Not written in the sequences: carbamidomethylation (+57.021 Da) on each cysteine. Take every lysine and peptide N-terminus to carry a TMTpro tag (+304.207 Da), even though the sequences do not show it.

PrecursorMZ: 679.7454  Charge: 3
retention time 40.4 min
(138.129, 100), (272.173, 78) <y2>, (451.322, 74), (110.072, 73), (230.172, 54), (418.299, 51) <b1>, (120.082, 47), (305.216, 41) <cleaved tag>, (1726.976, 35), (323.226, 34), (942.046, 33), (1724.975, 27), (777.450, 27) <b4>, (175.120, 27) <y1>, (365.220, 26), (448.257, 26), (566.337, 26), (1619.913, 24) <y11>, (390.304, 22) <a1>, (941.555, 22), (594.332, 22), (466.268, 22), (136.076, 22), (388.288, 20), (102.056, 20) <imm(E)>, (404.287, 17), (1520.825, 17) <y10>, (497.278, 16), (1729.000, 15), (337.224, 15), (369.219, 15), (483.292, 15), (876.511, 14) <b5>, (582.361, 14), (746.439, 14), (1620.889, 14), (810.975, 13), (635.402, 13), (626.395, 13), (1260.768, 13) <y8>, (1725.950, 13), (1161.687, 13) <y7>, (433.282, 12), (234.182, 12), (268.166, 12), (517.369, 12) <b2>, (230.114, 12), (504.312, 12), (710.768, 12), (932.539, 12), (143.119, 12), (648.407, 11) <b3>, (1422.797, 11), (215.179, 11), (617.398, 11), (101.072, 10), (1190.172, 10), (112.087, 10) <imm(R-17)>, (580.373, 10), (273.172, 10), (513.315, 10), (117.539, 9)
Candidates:
#1 IVMEVTLNKEPR 99%
Modifications: only the fixed ones; Theoretical neutral mass: 2036.1949 Da; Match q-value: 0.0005; Source protein: PDZ domain-containing protein 2 (Pdzd2, E9Q1M1); Protein's organism: Mus musculus; Observed mass: 2036.214 Da; Residues the ladder does not order: T6-E10

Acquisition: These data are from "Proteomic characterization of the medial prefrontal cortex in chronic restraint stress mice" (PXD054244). Species: Mus musculus. The sample: material: medial prefrontal cortex. Proteins were cut into peptides with trypsin. Source instrument: Orbitrap Fusion Lumos.